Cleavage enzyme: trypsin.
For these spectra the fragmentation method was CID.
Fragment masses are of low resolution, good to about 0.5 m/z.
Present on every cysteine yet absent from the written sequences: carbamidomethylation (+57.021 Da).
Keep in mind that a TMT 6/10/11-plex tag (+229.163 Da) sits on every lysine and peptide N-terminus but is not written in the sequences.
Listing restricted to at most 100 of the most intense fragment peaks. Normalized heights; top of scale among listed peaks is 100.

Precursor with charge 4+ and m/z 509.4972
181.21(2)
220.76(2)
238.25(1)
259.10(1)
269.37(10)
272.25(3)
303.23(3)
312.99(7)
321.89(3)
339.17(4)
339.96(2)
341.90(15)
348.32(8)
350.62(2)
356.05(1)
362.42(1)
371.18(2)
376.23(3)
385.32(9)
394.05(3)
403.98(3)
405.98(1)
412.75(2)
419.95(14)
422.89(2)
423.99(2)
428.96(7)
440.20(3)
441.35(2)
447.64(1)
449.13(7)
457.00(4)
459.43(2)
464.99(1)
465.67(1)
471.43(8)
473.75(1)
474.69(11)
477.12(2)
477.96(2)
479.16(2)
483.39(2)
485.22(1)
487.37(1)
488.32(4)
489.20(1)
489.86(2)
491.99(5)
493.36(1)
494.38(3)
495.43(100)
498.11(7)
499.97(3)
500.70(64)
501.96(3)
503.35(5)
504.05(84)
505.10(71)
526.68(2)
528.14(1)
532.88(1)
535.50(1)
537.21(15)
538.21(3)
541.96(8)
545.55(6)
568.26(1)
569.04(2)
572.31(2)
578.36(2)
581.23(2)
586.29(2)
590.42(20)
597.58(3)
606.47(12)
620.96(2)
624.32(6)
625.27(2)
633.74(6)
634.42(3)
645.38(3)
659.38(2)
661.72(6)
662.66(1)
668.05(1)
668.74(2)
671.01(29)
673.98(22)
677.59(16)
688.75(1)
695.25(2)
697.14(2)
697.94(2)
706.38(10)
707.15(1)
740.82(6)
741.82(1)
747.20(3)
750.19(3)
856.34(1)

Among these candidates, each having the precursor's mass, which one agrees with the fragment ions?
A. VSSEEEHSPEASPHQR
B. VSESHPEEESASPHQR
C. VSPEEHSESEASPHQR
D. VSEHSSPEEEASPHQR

Final answer: D, VSEHSSPEEEASPHQR. Matched b and y fragment ions: 18 for A, 19 for B, 20 for C and 28 for D.

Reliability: secure, 99%
Fragment ions: 269.37 y4++, 303.23 y2, 341.90 b4++, 348.32 y6++, 385.32 b5++, 440.20 y3, 537.21 y4, 538.21 y4 isotope, 541.96 y9++ or b8++, 590.42 y10++, 606.47 b9++, 624.32 y5, 625.27 y5 isotope, 671.01 b10++, 677.59 y12++, 695.25 y6, 706.38 b11++